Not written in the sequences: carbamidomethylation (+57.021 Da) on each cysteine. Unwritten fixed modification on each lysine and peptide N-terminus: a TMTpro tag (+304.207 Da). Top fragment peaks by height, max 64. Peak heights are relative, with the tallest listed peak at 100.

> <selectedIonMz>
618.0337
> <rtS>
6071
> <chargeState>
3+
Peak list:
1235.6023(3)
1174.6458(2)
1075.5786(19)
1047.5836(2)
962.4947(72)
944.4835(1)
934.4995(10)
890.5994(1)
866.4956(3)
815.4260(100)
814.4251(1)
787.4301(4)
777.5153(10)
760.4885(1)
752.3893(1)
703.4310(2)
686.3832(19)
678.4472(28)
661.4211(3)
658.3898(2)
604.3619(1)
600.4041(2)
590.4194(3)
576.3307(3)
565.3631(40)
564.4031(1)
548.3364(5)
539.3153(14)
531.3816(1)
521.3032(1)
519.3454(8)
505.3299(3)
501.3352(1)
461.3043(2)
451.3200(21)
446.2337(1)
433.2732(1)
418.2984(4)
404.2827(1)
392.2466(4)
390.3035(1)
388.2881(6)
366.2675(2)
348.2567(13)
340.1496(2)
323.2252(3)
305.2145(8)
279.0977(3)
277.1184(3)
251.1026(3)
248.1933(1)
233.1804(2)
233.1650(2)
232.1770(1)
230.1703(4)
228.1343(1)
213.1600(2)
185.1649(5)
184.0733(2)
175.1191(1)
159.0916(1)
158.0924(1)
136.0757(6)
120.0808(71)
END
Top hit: SFFEFLVLNK
Confidence: high
Runners-up: none close
Modifications: only the fixed ones; Precursor mass error: +0.1 ppm; Cleavages seen: 9 of 9; Protein: Adhesion G protein-coupled receptor B3 (Adgrb3, D4A831); Protein positions: 151-160; Species: Rattus norvegicus; Measured neutral mass: 1851.079 Da
Peaks accounted for:
451.3200,y1
565.3631,y2
678.4472,y3
777.5153,y4
890.5994,y5
392.2466,b1
539.3153,b2
686.3832,b3
815.4260,b4
962.4947,b5
1075.5786,b6
1174.6458,b7
548.3364,y2-NH3
661.4211,y3-NH3
760.4885,y4-NH3
521.3032,b2-H2O
944.4835,b5-H2O
658.3898,a3
787.4301,a4
934.4995,a5
1047.5836,a6
185.1649,int LV-CO
213.1600,int LV
228.1343,int LN
277.1184,int FE
120.0808,Imm-F
305.2145,tag ion

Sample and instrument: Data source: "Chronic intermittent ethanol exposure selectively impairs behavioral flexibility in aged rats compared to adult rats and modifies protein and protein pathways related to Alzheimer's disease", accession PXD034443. Material from Rattus norvegicus was analysed. Protease for the digest: trypsin. Acquisition instrument: Q Exactive HF.